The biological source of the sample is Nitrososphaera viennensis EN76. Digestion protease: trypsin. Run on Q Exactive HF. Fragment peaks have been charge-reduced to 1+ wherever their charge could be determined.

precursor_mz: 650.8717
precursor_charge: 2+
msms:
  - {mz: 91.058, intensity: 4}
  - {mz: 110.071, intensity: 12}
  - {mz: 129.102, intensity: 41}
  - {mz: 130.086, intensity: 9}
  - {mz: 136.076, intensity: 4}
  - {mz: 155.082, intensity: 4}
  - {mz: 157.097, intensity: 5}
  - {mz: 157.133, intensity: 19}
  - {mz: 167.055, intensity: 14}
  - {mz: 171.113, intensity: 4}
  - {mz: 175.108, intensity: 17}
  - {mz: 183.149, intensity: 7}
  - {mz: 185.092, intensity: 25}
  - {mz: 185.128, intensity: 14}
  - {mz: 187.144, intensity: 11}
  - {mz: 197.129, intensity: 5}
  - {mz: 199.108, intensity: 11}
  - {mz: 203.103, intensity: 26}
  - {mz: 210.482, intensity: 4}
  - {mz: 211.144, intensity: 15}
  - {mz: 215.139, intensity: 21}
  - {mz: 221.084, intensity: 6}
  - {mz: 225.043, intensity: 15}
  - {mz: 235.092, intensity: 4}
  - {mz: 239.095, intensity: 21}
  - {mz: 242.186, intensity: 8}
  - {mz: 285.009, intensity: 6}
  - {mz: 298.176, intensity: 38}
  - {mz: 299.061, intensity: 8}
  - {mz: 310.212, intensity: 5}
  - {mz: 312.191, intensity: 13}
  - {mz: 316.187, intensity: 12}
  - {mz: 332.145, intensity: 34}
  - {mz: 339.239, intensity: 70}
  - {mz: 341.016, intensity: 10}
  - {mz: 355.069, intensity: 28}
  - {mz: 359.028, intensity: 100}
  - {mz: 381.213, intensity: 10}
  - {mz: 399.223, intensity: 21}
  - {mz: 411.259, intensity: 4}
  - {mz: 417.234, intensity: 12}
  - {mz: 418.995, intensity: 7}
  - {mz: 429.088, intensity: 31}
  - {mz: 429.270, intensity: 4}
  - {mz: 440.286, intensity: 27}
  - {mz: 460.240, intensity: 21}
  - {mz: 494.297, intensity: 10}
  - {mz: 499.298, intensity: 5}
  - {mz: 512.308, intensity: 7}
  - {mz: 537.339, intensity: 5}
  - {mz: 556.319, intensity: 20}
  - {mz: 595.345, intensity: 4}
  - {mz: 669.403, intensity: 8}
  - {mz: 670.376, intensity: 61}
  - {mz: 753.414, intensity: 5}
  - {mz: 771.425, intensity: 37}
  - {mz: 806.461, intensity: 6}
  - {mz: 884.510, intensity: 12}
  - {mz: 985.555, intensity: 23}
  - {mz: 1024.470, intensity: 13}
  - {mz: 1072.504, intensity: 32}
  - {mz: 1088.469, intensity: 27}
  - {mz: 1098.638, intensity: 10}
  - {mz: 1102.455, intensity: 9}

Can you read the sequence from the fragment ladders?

Precursor (2+) at m/z 650.8717: neutral mass 1299.729 Da.

From the C-terminus, the y series, with water plus one proton (19.018) as its origin:
y2 235.092: +216.074 = a gap consistent with C + L/I, or D + T, or E + S
y3 332.145: +97.053 = P
y4 460.240: +128.095 = K
y6 670.376: +210.136 = a gap consistent with L/I + P
y7 771.425: +101.049 = T
y8 884.510: +113.085 = L/I
y9 985.555: +101.045 = T
y10 1098.638: +113.083 = L/I
Step from the last y ion to MH+: 202.10 = a mass that would fit T + T

Starting from a proton (1.007), the b series reads from the N-terminus:
b2 203.103: +202.096 = a gap consistent with A + M, or C + V, or T + T
b3 316.187: +113.084 = L/I
b4 417.234: +101.047 = T

That gives [202.096]LTLT[210.136]KP[216.074]; these steps do not settle the rest. Read L as L or I.

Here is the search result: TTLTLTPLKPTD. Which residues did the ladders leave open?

202.096 Da is TT, whose residues add up to 202.095.
210.136 Da is PL, whose residues add up to 210.137.
216.074 Da is TD, whose residues add up to 216.075.
Peptide mass: 1299.729 Da (calculated).

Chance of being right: 99%
Marked peaks: a2 175.11 | b2-H2O 185.09 | b2 203.10 | y2 235.09 | b3-H2O 298.18 | int. LTP 312.19 | b3 316.19 | y3 332.15 | int. PLK 339.24 | b4-H2O 399.22 | b4 417.23 | int. TLTL 429.27 | int. TPLK 440.29 | y4 460.24 | b5-H2O 512.31 | int. PLKPT 537.34 | y6 670.38 | y7-H2O 753.41 | y7 771.43 | y8 884.51 | y9 985.56 | y10 1098.64